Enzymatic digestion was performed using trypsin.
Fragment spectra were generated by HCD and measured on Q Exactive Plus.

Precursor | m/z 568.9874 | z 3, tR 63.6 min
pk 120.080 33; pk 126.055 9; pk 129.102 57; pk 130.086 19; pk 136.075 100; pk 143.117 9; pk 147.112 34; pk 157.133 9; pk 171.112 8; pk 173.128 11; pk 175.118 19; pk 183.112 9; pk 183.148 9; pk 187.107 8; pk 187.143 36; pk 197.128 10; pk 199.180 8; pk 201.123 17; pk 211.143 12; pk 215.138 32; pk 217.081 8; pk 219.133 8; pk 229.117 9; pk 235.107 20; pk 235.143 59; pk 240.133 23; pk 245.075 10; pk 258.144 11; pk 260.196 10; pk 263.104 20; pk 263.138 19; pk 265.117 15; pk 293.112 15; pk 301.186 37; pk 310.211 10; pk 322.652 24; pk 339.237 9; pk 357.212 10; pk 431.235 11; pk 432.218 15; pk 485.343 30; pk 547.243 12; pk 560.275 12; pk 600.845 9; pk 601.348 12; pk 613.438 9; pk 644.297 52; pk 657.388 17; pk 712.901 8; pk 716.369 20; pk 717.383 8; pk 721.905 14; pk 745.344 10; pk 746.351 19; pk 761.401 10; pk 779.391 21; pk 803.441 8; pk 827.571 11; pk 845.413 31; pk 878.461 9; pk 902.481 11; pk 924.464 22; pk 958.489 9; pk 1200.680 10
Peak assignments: {"129.102": "y1-H2O", "130.086": "y1-NH3", "136.075": "immonium Y", "147.112": "y1", "235.143": "a2", "263.138": "b2", "339.237": "int LKP", "485.343": "y4", "600.845": "y10^2", "601.348": "y10^2 iso1", "613.438": "y5", "657.388": "y11^2", "712.901": "y12-H2O^2", "721.905": "y12^2", "803.441": "y13^2", "827.571": "y7", "1200.680": "y10"}
Top candidate: VYELDEETLKPLKK
P(correct): 0.99
Chemical formula: C78H129N17O25
Calculated mass: 1703.9346 Da
Error: +3.4 ppm
Termini: one end was not made by the enzyme
Order taken from the database: D5-E7, T8-L9, P11-K13